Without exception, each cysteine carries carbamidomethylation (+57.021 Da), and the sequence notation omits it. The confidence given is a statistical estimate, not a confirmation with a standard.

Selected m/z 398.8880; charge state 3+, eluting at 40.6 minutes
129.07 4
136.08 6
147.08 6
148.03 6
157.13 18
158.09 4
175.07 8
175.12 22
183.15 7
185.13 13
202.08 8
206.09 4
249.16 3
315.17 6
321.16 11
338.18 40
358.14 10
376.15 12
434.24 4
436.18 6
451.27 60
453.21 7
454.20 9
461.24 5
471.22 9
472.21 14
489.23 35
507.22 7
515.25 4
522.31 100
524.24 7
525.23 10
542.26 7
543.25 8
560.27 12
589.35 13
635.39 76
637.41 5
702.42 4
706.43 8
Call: SSSNLALALYR (confidence 0.99)
PTMs: none
Molecular formula: C52H87N15O17
Theoretical neutral mass: 1193.6404 Da
Precursor mass error: +1.4 ppm
Intensity explained: 84%
Backbone bonds with an ion: 8 of 10
From protein: Carboxypeptidase D (CPD, O75976)
Order taken from the database: S3-N4
Identified fragments: 136.08 -> imm Y; 147.08 -> a(2); 157.13 -> internal LA-CO; 158.09 -> y(1)-NH3; 175.07 -> b(2); 175.12 -> y(1); 185.13 -> internal LA; 202.08 -> internal SN; 315.17 -> internal SNL; 321.16 -> y(2)-NH3; 338.18 -> y(2); 358.14 -> b(4)-H2O; 376.15 -> b(4); 434.24 -> y(3)-NH3; 451.27 -> y(3); 461.24 -> a(5); 471.22 -> b(5)-H2O; 472.21 -> b(5)-NH3; 489.23 -> b(5); 522.31 -> y(4); 542.26 -> b(6)-H2O; 543.25 -> b(6)-NH3; 560.27 -> b(6); 635.39 -> y(5); 706.43 -> y(6)

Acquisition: Organism: Homo sapiens. The digesting enzyme was trypsin. Precursors were fragmented using HCD.